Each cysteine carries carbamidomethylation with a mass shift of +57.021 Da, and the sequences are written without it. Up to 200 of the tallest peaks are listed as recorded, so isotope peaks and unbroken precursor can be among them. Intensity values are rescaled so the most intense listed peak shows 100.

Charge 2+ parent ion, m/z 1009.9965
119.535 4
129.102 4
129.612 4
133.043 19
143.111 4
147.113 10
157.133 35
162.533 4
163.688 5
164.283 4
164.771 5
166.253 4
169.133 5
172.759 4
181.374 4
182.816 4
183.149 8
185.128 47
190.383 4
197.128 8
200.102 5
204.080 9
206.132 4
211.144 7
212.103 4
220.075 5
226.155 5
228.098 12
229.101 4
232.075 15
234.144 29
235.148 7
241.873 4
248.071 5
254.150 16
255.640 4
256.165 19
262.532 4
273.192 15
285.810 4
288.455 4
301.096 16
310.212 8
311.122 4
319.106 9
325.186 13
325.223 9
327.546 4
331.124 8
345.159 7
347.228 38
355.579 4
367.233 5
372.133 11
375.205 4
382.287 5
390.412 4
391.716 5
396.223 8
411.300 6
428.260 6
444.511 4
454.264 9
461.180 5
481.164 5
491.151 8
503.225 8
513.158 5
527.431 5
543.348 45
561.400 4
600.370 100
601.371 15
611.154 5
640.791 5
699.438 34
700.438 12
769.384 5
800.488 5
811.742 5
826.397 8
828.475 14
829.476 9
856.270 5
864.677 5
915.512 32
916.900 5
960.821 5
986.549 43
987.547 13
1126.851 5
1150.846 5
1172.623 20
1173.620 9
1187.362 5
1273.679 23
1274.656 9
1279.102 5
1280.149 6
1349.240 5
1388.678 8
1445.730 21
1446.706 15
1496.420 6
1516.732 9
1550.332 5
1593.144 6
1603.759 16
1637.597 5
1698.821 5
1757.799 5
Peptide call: ALACSAGDTWASEVGPVLSK, probability 98%
PTMs: only the fixed ones | Molecular formula: C87H139N23O30S | Error: +0.3 ppm | Matched intensity: 62% | Protein: Transmembrane protein 19 (TMEM19, Q96HH6) | Residues: 179-198 | Species: Homo sapiens | Measured neutral mass: 2017.978 Da | Order not shown by the fragments: A1-L2, C4-S5, G7-D8, P16-V17
Annotated peaks: 147.113: y1+; 234.144: y2+; 347.228: y3+; 543.348: y5+; 600.370: y6+; 699.438: y7+; 828.475: y8+; 915.512: y9+; 986.549: y10+; 1172.623: y11+; 1273.679: y12+; 1445.730: y14+; 185.128: b2+; 256.165: b3+; 503.225: b5+; 129.102: y1-H2O+; 157.133: a2+; 169.133: int(PV-CO); 197.128: int(PV); 204.080: int(AC-CO); 220.075: int(CS-CO); 232.075: int(AC); 248.071: int(CS); 254.150: int(VGP); 301.096: int(ACS-H2O); 310.212: int(PVL); 319.106: int(ACS); 331.124: int(SAGD); 345.159: int(LAC); 367.233: int(GPVL); 133.043: immonium C(cam); 235.148: y2+ 13C; 601.371: y6+ 13C; 700.438: y7+ 13C; 829.476: y8+ 13C; 987.547: y10+ 13C; 1173.620: y11+ 13C

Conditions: Sampled organism(s): Homo sapiens. Fragmented using HCD.